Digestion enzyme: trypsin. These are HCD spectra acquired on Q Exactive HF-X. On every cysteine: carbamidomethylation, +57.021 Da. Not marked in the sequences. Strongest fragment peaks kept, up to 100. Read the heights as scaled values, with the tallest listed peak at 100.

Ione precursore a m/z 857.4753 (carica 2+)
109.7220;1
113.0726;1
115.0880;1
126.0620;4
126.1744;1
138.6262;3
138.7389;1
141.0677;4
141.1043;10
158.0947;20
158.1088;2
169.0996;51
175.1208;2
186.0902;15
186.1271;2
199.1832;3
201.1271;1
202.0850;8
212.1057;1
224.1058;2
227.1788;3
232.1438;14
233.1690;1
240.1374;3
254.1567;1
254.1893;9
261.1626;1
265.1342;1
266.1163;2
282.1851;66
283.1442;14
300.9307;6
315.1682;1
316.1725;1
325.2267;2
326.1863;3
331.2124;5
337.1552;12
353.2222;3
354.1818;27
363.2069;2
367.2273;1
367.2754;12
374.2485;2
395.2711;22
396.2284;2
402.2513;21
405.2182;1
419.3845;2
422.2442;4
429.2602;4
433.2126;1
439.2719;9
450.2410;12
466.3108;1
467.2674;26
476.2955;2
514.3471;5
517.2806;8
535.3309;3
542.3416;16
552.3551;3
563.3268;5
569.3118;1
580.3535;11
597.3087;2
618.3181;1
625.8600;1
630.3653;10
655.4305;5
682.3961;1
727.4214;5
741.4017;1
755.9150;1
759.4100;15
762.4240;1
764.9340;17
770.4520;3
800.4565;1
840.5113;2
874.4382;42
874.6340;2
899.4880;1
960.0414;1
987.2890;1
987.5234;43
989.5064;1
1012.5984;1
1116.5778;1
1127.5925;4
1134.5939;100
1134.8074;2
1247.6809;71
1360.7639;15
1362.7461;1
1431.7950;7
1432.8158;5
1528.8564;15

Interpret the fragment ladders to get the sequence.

With a charge of 2+, the precursor at m/z 857.4753 amounts to 1712.936 Da as a neutral molecule.

y ions read from the C-terminal end; the starting point is water plus a proton (19.018):
y1 175.1208: +156.1030 = R
y2 232.1438: +57.0230 = G
y3 331.2124: +99.0686 = V
y4 402.2513: +71.0389 = A
y5 517.2806: +115.0293 = D
y6 630.3653: +113.0847 = L/I
y7 759.4100: +129.0447 = E
y8 874.4382: +115.0282 = D
y9 987.5234: +113.0852 = L/I
y10 1134.5939: +147.0705 = F
y11 1247.6809: +113.0870 = L/I
y12 1360.7639: +113.0830 = L/I
y13 1431.7950: +71.0311 = A
y14 1528.8564: +97.0614 = P
Interval from the last y ion to the full peptide (MH+): 185.09 = a gap consistent with A + N, or G + Q

The b series is read from the N-terminus and starts from a proton (1.007):
b2 186.0902: +185.0829 = a gap consistent with A + N, or G + Q
b3 283.1442: +97.0540 = P
b4 354.1818: +71.0376 = A
b5 467.2674: +113.0856 = L/I
b6 580.3535: +113.0861 = L/I
b7 727.4214: +147.0679 = F
b8 840.5113: +113.0899 = L/I

Partial sequence: [gap 185.0829]PALLFLDELDAVGR. L = Leu or Ile.

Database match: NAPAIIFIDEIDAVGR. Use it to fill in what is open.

Gap 185.0829 -> NA (185.080)
Whole peptide: calculated 1712.910 Da, measured 1712.936.

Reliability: 0.99
What each peak is: 175.12 -> y1 | 232.14 -> y2 | 331.21 -> y3 | 402.25 -> y4 | 517.28 -> y5 | 630.37 -> y6 | 759.41 -> y7 | 874.44 -> y8 | 987.52 -> y9 | 1134.59 -> y10 | 1247.68 -> y11 | 1360.76 -> y12 | 1431.80 -> y13 | 1528.86 -> y14 | 764.93 -> y14 2+ | 800.46 -> y15 2+ | 186.09 -> b2 | 283.14 -> b3 | 354.18 -> b4 | 467.27 -> b5 | 580.35 -> b6 | 727.42 -> b7 | 840.51 -> b8 | 741.40 -> y7-H2O | 1116.58 -> y10-H2O | 265.13 -> b3-H2O | 266.12 -> b3-NH3 | 337.16 -> b4-NH3 | 450.24 -> b5-NH3 | 563.33 -> b6-NH3 | 158.09 -> a2 | 326.19 -> a4 | 439.27 -> a5 | 552.36 -> a6 | 141.10 -> internal-AP-CO | 169.10 -> internal-AP | 199.18 -> internal-II-CO | 227.18 -> internal-II | 233.17 -> internal-IF-CO | 240.14 -> internal-APA | 261.16 -> internal-IF | 282.19 -> internal-PAI | 353.22 -> internal-APAI | 374.25 -> internal-IIF | 395.27 -> internal-PAII | 542.34 -> internal-PAIIF | 655.43 -> internal-PAIIFI